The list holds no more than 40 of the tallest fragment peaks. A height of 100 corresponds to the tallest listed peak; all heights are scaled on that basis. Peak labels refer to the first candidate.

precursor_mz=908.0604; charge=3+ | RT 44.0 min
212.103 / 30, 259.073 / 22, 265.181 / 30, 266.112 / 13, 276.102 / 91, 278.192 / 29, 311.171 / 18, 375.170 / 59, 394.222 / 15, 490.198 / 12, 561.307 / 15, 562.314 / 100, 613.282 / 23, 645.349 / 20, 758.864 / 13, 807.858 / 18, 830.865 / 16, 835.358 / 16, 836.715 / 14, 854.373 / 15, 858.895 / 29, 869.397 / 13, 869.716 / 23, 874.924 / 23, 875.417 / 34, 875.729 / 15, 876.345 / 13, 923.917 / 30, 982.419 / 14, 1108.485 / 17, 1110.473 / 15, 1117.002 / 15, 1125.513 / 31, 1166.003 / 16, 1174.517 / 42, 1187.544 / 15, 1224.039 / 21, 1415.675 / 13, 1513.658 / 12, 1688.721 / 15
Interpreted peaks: y2 265.181; y3 394.222; y5 562.314; y12 1513.658; y15++ 923.917; y18++ 1117.002; y19++ 1174.517; y20++ 1224.039; b2 276.102; b3 375.170; b4 490.198; b7 876.345; b9 1110.473; y6-H3PO4 645.349; y7-NH3 854.373; y8-NH3 982.419; y12-H3PO4 1415.675; y15-H3PO4++ 874.924; y18-NH3++ 1108.485; y19-H3PO4++ 1125.513; y19-NH3++ 1166.003; b2-CH4SO 212.103; b2-NH3 259.073; b3-CH4SO 311.171
Possible peptides:
* M[+15.9949]QVDQEEPHVEEQQQQT[+79.9663]PAENK[+4.0251]	0.90
Chemical formula: C107H165[2H]4N32O47PS
Theoretical neutral mass: 2721.1527 Da
Share of listed intensity explained: 69%
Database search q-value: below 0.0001
Order not shown by the fragments: M1-Q2, Q5-E7, P8-H9, E11-T17, P18-A19, N21-K22

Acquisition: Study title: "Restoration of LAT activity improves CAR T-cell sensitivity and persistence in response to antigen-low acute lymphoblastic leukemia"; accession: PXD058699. Sample: Homo sapiens. Sample details: strain: Jurkat (CD22BBz CAR clone) co-incubated with NALM6; material: cells; time: 15 min co-incubation; extract: phosphopeptides (TiO2 and Fe-NTA enrichment); fraction: high pH fraction 5. The proteins were cleaved with trypsin. Mass spectrometer: Q Exactive HF-X. Fragmentation method: HCD.